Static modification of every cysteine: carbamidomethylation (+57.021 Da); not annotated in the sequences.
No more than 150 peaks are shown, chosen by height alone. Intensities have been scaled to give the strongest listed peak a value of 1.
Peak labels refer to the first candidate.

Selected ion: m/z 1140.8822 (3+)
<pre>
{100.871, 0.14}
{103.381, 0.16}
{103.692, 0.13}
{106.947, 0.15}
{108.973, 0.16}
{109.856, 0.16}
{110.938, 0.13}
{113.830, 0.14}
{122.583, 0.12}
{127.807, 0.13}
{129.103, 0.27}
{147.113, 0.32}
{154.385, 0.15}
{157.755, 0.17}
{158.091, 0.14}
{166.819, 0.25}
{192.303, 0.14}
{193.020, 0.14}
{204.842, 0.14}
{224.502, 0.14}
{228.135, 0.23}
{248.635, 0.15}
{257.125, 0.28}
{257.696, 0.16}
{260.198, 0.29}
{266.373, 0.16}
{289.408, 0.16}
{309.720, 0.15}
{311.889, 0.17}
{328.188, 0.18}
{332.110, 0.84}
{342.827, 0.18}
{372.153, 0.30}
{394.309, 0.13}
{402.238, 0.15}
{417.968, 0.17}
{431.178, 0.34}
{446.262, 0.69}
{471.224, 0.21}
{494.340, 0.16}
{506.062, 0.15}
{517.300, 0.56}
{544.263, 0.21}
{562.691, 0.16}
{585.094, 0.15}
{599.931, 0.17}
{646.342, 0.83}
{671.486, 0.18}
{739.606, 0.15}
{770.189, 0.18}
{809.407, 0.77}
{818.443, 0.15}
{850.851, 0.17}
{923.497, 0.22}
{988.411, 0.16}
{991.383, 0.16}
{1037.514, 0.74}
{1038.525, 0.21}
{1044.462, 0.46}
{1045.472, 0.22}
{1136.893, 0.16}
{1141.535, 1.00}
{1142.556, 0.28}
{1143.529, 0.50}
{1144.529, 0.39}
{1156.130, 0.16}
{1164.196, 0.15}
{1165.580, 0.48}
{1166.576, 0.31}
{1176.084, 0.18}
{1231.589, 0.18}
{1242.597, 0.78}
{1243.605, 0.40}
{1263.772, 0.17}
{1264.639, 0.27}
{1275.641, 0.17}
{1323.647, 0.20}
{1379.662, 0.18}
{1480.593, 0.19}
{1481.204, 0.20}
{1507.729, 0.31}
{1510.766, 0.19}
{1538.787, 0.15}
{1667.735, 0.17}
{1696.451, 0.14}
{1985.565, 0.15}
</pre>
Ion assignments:
m/z 147.113: y1+ +K
m/z 260.198: y2+ +L
m/z 446.262: y4+ +GE
m/z 517.300: y5+ +A
m/z 646.342: y6+ +E
m/z 809.407: y7+ +Y
m/z 1037.514: y9+ +DL
m/z 1165.580: y10+ +Q
m/z 1264.639: y11+ +V
m/z 1379.662: y12+ +D
m/z 1507.729: y13+ +Q
m/z 1044.462: b9+
m/z 1143.529: b10+ +V
m/z 1242.597: b11+ +V
m/z 129.103: y1-H2O+
m/z 328.188: internal DLV
m/z 332.110: internal SED
m/z 372.153: internal QQD
m/z 431.178: internal VSED
m/z 471.224: internal VQQD
m/z 1038.525: y9+ isotope
m/z 1045.472: b9+ isotope
m/z 1144.529: b10+ isotope
m/z 1166.576: y10+ isotope
m/z 1243.605: b11+ isotope
Peptide matches:
1. LQGTREEDDVVSEDLVQQDVQDLYEAGELK (90%)
PTMs: none
Elemental formula: C144H230N38O58
Calculated monoisotopic mass: 3419.6216 Da
Mass error: +0.9 ppm
Share of listed intensity explained: 50%
Protein: Annexin A6 (ANXA6, P08133)
Protein positions: 162-191

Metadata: Taxon: Homo sapiens. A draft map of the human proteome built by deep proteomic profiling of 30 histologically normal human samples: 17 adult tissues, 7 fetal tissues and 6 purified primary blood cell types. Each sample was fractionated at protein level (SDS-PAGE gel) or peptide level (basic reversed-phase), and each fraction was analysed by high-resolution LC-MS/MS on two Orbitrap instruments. The sample: clinical group: histologically normal; time: adult; material: B cells; extract: basic reversed-phase peptide fractionation; method: basic reversed-phase fractionation, LTQ Orbitrap Velos; fraction: 17. Method used for fragmentation: HCD.